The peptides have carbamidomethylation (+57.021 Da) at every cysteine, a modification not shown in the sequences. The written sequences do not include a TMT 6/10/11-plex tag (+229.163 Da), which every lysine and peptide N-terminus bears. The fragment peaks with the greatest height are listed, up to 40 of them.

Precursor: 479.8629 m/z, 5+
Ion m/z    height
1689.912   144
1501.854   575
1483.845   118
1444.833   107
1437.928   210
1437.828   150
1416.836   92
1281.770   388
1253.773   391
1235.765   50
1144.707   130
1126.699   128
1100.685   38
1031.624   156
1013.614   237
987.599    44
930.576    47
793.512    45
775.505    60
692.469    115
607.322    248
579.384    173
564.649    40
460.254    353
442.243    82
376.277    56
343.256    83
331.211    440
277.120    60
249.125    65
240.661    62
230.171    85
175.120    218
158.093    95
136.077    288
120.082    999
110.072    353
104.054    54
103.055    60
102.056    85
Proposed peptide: IHVLTHTLHYGMGVFEGVR
Certainty: secure
Other candidates: none found
PTMs: only the fixed ones | Theoretical neutral mass: 2394.2833 Da | Source protein: Branched-chain-amino-acid aminotransferase (ilvE, Q0KE61) | Organism: Cupriavidus necator | Measured neutral mass: 2394.278 Da | Order taken from the database: M12-G13, G17-V18
Interpreted peaks:
120.082  imm F
1501.854  b11+
331.211  y3+
1253.773  a9+
1281.770  b9+
460.254  y4+
110.072  imm H
136.077  imm Y
607.322  y5+
1013.614  b7-H2O+
175.120  y1+
579.384  b3+
1031.624  b7+
1689.912  b13+
1144.707  b8+
1126.699  b8-H2O+
1483.845  b11-H2O+
692.469  b4+
1444.833  b10+
158.093  y1-NH3+
1416.836  a10+
230.171  cleaved tag
102.056  imm E
343.256  b1+
442.243  y4-H2O+
249.125  int FE-CO
240.661  b2++
775.505  b5-H2O+
277.120  int FE
104.054  imm M
930.576  b6+
793.512  b5+

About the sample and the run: Sample source (organism): Cupriavidus necator H16. Protease used: trypsin. The instrument was Q Exactive. Fragment m/z values are singly charged equivalents where a charge could be assigned, and as recorded otherwise.